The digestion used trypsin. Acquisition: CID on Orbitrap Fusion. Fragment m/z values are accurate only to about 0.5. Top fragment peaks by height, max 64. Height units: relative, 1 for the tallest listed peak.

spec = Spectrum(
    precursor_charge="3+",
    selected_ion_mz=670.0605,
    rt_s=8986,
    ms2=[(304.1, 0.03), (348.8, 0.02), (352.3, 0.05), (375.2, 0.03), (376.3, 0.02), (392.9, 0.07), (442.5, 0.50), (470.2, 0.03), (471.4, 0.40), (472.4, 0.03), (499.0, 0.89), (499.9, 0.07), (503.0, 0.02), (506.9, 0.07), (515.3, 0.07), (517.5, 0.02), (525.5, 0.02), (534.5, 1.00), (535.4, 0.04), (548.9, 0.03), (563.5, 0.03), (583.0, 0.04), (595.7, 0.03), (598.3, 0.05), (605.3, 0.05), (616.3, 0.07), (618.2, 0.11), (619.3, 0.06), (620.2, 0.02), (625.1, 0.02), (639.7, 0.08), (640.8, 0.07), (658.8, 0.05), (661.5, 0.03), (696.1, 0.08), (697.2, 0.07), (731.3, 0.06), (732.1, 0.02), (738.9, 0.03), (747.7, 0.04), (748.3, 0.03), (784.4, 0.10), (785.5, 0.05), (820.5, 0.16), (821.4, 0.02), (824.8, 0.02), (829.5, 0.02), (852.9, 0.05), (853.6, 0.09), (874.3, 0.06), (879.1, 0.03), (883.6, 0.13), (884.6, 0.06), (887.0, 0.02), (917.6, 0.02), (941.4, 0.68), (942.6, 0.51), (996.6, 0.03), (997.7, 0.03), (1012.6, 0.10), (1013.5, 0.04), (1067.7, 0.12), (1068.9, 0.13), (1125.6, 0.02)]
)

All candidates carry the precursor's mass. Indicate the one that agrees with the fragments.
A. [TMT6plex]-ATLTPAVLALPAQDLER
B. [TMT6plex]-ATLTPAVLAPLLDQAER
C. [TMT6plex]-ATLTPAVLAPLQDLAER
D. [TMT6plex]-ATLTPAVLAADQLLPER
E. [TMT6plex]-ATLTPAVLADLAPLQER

Candidate B: [TMT6plex]-ATLTPAVLAPLLDQAER.

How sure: almost certain, 99%
Marked peaks:
- y(2), 304.1
- y(3), 375.2
- y(5), 618.2
- y(6), 731.3
- y(8), 941.4
- y(8)++, 471.4
- y(9), 1012.6
- y(9)++, 506.9
- y(10), 1125.6
- y(10)++, 563.5
- b(3), 515.3
- b(4), 616.3
- b(6), 784.4
- b(7), 883.6
- b(7)++, 442.5
- b(8), 996.6
- b(8)++, 499.0
- b(9), 1067.7
- b(9)++, 534.5
- b(12)++, 696.1
- b(4)-H2O, 598.3
- b(11)++ or y(12)-H2O++, 639.7
- y(6) M+1, 732.1
- b(6) M+1, 785.5
- b(7) M+1, 884.6
- y(9) M+1, 1013.5